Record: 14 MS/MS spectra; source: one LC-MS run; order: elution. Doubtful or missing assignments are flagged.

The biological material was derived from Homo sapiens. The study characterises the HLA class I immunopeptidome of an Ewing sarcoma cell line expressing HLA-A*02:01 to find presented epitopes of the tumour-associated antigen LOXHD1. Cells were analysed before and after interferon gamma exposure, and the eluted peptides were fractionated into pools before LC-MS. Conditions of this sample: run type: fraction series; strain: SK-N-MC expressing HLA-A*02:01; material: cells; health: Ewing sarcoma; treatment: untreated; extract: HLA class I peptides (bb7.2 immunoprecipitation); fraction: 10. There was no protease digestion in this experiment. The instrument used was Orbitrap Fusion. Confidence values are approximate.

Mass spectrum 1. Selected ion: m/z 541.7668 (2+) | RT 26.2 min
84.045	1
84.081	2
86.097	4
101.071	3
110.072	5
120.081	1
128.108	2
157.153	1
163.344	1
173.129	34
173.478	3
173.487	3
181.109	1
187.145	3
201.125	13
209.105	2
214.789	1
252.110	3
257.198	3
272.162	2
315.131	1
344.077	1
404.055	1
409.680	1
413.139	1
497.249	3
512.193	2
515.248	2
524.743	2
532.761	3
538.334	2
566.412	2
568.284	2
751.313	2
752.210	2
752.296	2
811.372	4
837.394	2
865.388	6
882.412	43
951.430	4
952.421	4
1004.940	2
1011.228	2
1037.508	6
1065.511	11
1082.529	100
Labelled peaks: 497.25 (y4+) | 568.28 (y5+) | 811.37 (y7+) | 882.41 (y8+) | 201.13 (b2+) | 272.16 (b3+) | 515.25 (b5+) | 837.39 (b8+) | 951.43 (b9+) | 865.39 (y8-NH3+) | 173.13 (a2+) | 532.76 (precursor-H2O++) | 1082.53 (precursor+) | 181.11 (AH-CO internal) | 209.11 (AH internal) | 252.11 (HN internal) | 315.13 (ANE internal) | 84.05 (immonium E-H2O) | 86.10 (immonium L/I) | 110.07 (immonium H)
Match: TVANEAHNNL (probable, 95%)
Elemental formula: C44H71N15O17
Bonds covered: 6 of 9

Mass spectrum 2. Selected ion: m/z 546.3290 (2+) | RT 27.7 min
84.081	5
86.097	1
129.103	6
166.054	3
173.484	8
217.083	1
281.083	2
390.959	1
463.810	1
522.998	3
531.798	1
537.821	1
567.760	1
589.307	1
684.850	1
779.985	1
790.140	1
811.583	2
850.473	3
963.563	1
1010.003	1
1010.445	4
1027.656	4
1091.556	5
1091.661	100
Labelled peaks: 166.05 (y1+) | 281.08 (y2+) | 850.47 (y7+) | 963.56 (y8+) | 811.58 (b7+) | 463.81 (b8++) | 217.08 (y2-CH4SO+) | 537.82 (precursor-NH3++) | 1091.66 (precursor+) | 84.08 (immonium K-NH3) | 86.10 (immonium L/I)
Match: KLKKSLIDM(ox) (probable, 90%)
Elemental formula: C48H90N12O14S
Bonds covered: 4 of 8

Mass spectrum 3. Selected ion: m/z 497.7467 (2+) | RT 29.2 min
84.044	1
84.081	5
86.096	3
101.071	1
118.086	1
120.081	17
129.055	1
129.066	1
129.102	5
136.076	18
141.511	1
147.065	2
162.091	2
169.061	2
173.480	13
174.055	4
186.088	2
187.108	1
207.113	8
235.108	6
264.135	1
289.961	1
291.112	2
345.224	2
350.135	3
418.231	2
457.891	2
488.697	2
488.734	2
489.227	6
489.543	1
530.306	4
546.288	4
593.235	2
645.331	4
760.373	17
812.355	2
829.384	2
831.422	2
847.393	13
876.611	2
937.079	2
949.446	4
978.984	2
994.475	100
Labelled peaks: 118.09 (y1+) | 418.23 (y4+) | 546.29 (y5+) | 831.42 (y8+) | 235.11 (b2+) | 350.14 (b3+) | 207.11 (a2+) | 84.04 (immonium Q-NH3) | 84.08 (immonium K-NH3) | 101.07 (immonium Q) | 136.08 (immonium Y)
Match: YADVQKDGV (probable, 95%)
Elemental formula: C43H67N11O16
Bonds covered: 6 of 8

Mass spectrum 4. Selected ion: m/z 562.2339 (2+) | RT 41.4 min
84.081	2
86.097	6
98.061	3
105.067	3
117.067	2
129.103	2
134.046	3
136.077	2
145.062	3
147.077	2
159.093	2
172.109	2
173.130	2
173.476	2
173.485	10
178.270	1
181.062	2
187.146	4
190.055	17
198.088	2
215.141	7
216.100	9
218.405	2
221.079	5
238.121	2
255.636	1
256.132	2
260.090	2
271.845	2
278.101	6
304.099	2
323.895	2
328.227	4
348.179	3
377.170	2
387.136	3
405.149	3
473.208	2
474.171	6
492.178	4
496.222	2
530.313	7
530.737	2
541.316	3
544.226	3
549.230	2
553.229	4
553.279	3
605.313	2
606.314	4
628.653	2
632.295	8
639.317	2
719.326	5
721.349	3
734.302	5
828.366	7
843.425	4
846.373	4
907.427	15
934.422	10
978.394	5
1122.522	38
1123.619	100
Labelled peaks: 134.05 (y1+) | 221.08 (y2+) | 278.10 (y3+) | 377.17 (y4+) | 632.30 (y7+) | 719.33 (y8+) | 934.42 (y10+) | 190.06 (b1+) | 304.10 (b2+) | 405.15 (b3+) | 492.18 (b4+) | 846.37 (b8+) | 260.09 (y3-H2O+) | 387.14 (b3-H2O+) | 474.17 (b4-H2O+) | 828.37 (b8-H2O+) | 553.23 (precursor-H2O++) | 238.12 (PGT-H2O internal) | 256.13 (PGT internal)
Match: (ac)-M(ox)NTSPGTVGSD (secure, 99%)
Elemental formula: C43H70N12O21S
Bonds covered: 8 of 10

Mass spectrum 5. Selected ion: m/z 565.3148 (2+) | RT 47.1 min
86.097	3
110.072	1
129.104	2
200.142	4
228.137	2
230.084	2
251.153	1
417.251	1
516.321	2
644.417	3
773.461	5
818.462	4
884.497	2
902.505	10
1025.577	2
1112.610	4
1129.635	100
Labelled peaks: 417.25 (y3+) | 516.32 (y4+) | 644.42 (y5+) | 773.46 (y6+) | 902.51 (y7+) | 228.14 (b2+) | 884.50 (y7-H2O+) | 200.14 (a2+) | 1129.64 (precursor+) | 86.10 (immonium L/I)
Match: NLEEKVREL (secure, 99%)
Elemental formula: C48H84N14O17
Bonds covered: 5 of 8

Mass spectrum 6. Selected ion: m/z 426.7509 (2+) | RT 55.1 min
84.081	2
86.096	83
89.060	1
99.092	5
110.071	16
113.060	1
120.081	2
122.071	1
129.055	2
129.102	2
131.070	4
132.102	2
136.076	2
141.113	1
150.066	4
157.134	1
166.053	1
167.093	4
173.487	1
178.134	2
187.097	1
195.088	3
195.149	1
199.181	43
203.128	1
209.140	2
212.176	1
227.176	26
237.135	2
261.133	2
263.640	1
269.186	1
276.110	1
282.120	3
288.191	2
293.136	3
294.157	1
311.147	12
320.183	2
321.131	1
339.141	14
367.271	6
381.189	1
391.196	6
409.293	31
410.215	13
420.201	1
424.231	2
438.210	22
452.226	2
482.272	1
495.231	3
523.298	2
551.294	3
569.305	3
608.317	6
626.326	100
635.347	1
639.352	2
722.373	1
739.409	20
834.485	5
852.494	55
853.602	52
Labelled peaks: 132.10 (y1+) | 288.19 (y3+) | 482.27 (y5+) | 569.31 (y6+) | 626.33 (y7+) | 739.41 (y8+) | 227.18 (b2+) | 551.29 (y6-H2O+) | 608.32 (y7-H2O+) | 199.18 (a2+) | 852.49 (precursor+) | 167.09 (GH-CO internal) | 195.09 (GH internal) | 209.14 (HV-CO internal) | 237.14 (HV internal) | 282.12 (SGH internal) | 294.16 (GHV internal) | 339.14 (GSGH internal) | 381.19 (SGHV internal) | 86.10 (immonium L/I) | 110.07 (immonium H)
Match: LLGSGHVGL (secure, 98%)
Elemental formula: C38H65N11O11
Bonds covered: 6 of 8

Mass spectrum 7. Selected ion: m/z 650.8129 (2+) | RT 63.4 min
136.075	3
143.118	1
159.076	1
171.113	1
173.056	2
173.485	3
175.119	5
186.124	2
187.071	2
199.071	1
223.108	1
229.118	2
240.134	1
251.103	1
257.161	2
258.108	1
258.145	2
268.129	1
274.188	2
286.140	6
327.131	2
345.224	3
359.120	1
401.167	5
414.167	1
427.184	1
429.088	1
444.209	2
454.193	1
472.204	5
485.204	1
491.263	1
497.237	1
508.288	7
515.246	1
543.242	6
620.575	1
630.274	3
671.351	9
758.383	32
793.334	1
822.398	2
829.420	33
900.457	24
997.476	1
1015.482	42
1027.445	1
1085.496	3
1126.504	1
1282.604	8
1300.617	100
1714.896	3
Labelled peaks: none made
Match: no reliable match

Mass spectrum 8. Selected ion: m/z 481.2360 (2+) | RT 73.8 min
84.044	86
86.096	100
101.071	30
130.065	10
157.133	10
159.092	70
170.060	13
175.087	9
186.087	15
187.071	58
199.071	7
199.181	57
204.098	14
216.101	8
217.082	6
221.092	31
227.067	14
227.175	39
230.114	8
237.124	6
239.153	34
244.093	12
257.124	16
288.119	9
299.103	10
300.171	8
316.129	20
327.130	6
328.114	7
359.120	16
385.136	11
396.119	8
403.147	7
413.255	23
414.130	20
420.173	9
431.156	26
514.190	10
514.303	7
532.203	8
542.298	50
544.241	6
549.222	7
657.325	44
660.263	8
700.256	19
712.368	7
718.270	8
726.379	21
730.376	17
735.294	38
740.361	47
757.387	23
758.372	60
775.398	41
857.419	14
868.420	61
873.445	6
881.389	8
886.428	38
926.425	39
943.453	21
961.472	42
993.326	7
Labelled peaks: 204.10 (y2+) | 420.17 (y4+) | 735.29 (y6+) | 227.18 (b2+) | 413.26 (b3+) | 542.30 (b4+) | 657.33 (b5+) | 758.37 (b6+) | 886.43 (b7+) | 186.09 (y2-H2O+) | 187.07 (y2-NH3+) | 288.12 (y3-NH3+) | 403.15 (y4-NH3+) | 718.27 (y6-NH3+) | 740.36 (b6-H2O+) | 868.42 (b7-H2O+) | 199.18 (a2+) | 514.30 (a4+) | 730.38 (a6+) | 199.07 (DT-H2O internal) | 217.08 (DT internal) | 230.11 (TQ internal) | 300.17 (LW internal) | 316.13 (WE internal) | 431.16 (WED internal) | 532.20 (WEDT internal) | 544.24 (LWED internal) | 84.04 (immonium E-H2O) | 86.10 (immonium L/I) | 101.07 (immonium Q) | 159.09 (immonium W)
Match: LLWEDTQG (probable, 90%)
Elemental formula: C43H64N10O15
Bonds covered: 6 of 7

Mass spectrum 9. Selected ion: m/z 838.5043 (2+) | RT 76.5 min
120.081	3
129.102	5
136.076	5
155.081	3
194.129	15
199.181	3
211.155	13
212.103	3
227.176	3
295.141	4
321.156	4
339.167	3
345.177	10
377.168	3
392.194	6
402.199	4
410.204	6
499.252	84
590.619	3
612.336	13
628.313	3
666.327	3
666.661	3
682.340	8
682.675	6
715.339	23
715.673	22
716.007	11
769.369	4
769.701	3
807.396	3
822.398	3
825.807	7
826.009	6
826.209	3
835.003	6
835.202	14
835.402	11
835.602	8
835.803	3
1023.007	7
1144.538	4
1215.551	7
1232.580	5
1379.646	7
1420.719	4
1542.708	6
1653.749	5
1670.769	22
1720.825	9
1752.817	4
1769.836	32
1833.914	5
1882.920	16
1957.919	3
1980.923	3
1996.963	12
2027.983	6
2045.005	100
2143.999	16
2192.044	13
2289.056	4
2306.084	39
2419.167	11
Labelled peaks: none made
Match: no reliable match

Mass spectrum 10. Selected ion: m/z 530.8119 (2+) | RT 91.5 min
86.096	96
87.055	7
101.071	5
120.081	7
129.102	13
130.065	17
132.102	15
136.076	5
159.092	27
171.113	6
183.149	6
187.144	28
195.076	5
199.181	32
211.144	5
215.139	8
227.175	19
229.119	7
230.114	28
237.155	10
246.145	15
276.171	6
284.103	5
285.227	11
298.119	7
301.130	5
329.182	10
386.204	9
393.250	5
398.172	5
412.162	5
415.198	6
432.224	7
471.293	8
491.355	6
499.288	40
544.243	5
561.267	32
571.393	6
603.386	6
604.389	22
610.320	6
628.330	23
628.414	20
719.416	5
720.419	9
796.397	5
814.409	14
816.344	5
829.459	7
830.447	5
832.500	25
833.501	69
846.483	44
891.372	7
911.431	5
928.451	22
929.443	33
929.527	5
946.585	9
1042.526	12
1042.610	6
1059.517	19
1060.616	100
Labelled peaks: 132.10 (y1+) | 571.39 (y5+) | 628.41 (y6+) | 171.11 (b2+) | 830.45 (b8+) | 929.53 (b9+) | 415.20 (b4-H2O+) | 1060.62 (precursor+) | 86.10 (immonium L/I) | 120.08 (immonium F)
Match: LGDFGIARVL (uncertain, 50%); alternatively DLLGFNIRL (outside chance, 10%)
Further peaks fit a co-eluting peptide: TQVGIEWNL [z=2] - 230.11 (b2+) | 246.15 (y2+) | 329.18 (b3+) | 386.20 (b4+) | 432.22 (y3+) | 499.29 (b5+) | 561.27 (y4+) | 628.33 (b6+) | 814.41 (b7+) | 928.45 (b8+)

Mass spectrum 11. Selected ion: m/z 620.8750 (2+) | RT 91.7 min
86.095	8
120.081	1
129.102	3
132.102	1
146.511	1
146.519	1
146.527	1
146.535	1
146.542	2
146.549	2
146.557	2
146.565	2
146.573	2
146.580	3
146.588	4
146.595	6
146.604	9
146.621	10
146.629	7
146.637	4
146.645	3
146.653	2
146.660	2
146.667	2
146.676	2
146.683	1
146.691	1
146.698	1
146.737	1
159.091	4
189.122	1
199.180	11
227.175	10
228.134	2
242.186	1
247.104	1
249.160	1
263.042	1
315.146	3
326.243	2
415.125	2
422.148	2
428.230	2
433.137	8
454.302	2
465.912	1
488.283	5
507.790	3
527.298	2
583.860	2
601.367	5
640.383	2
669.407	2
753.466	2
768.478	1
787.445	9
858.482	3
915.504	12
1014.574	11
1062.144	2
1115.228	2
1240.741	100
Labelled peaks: 247.10 (y3+) | 488.28 (y5+) | 601.37 (y6+) | 787.45 (y7+) | 858.48 (y8+) | 915.50 (y9+) | 1014.57 (y10+) | 507.79 (y10++) | 227.18 (b2+) | 326.24 (b3+) | 454.30 (b5+) | 640.38 (b6+) | 753.47 (b7+) | 199.18 (a2+) | 1240.74 (precursor+) | 228.13 (VGA internal) | 315.15 (GAW internal) | 428.23 (GAWL internal) | 86.10 (immonium L/I) | 159.09 (immonium W)
Match: LLVGAWLKLGNG (secure, 99%)
Elemental formula: C59H97N15O14
Bonds covered: 7 of 11

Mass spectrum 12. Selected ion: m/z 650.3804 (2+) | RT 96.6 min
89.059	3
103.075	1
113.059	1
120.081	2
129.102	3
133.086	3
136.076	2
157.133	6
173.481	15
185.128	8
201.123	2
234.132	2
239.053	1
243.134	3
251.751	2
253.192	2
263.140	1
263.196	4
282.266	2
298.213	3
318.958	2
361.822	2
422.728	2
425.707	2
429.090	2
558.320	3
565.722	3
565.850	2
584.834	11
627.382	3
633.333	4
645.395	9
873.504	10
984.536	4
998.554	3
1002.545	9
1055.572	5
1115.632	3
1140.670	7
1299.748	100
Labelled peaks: 645.40 (y7+) | 873.50 (y9+) | 1002.55 (y10+) | 1115.63 (y11+) | 558.32 (y11++) | 185.13 (b2+) | 298.21 (b3+) | 998.55 (b10+) | 1055.57 (b11+) | 584.83 (b12++) | 627.38 (y7-H2O+) | 984.54 (y10-H2O+) | 157.13 (a2+) | 1299.75 (precursor+)
Match: ALLEDLGKASGLL (secure, 99%)
Elemental formula: C58H102N14O19
Bonds covered: 7 of 12

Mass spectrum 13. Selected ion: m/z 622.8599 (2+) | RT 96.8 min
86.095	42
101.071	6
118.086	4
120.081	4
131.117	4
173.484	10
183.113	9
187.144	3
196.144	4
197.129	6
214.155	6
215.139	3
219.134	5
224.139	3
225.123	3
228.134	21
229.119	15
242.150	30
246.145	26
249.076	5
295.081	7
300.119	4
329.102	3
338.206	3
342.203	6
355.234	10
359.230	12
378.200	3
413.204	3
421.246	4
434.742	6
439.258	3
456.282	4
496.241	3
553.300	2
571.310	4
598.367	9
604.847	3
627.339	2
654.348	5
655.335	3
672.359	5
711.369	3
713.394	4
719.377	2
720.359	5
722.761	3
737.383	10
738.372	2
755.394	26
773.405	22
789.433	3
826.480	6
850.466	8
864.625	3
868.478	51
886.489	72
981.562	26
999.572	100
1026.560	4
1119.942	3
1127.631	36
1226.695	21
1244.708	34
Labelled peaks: 118.09 (y1+) | 246.15 (y2+) | 359.23 (y3+) | 789.43 (y7+) | 242.15 (b2+) | 355.23 (b3+) | 456.28 (b4+) | 571.31 (b5+) | 672.36 (b6+) | 773.41 (b7+) | 886.49 (b8+) | 999.57 (b9+) | 1127.63 (b10+) | 228.13 (y2-H2O+) | 229.12 (y2-NH3+) | 342.20 (y3-NH3+) | 224.14 (b2-H2O+) | 225.12 (b2-NH3+) | 338.21 (b3-NH3+) | 439.26 (b4-NH3+) | 553.30 (b5-H2O+) | 654.35 (b6-H2O+) | 655.34 (b6-NH3+) | 755.39 (b7-H2O+) | 868.48 (b8-H2O+) | 981.56 (b9-H2O+) | 101.07 (a1+) | 214.16 (a2+) | 1244.71 (precursor+) | 187.14 (LT-CO internal) | 197.13 (LT-H2O internal) | 215.14 (LT internal) | 86.10 (immonium L/I)
Match: QLLTDTTILQV (secure, 99%)
Elemental formula: C55H97N13O19
Bonds covered: 9 of 10

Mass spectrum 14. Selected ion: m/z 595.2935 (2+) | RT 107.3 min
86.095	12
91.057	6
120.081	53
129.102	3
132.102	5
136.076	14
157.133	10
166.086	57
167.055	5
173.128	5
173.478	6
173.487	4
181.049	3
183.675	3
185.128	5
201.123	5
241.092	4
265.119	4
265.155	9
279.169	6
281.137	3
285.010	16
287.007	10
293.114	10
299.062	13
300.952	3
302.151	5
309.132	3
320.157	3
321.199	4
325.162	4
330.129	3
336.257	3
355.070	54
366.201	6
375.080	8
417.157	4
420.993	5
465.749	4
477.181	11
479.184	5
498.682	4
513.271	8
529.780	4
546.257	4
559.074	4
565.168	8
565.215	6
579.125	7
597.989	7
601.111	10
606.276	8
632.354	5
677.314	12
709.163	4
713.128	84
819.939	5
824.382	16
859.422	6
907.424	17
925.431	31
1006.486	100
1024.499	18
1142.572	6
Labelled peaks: 166.09 (y1+) | 265.16 (y2+) | 366.20 (y3+) | 513.27 (y4+) | 185.13 (b2+) | 606.28 (b5+) | 677.31 (b6+) | 824.38 (b7+) | 925.43 (b8+) | 1024.50 (b9+) | 907.42 (b8-H2O+) | 1006.49 (b9-H2O+) | 157.13 (a2+) | 173.13 (TV-CO internal) | 201.12 (TV internal) | 265.12 (YE-CO internal) | 293.11 (YE internal) | 330.13 (EEA internal) | 86.10 (immonium L/I) | 120.08 (immonium F) | 136.08 (immonium Y)
Match: ALYEEAFTVF (probable, 95%)
Elemental formula: C58H80N10O17
Bonds covered: 6 of 9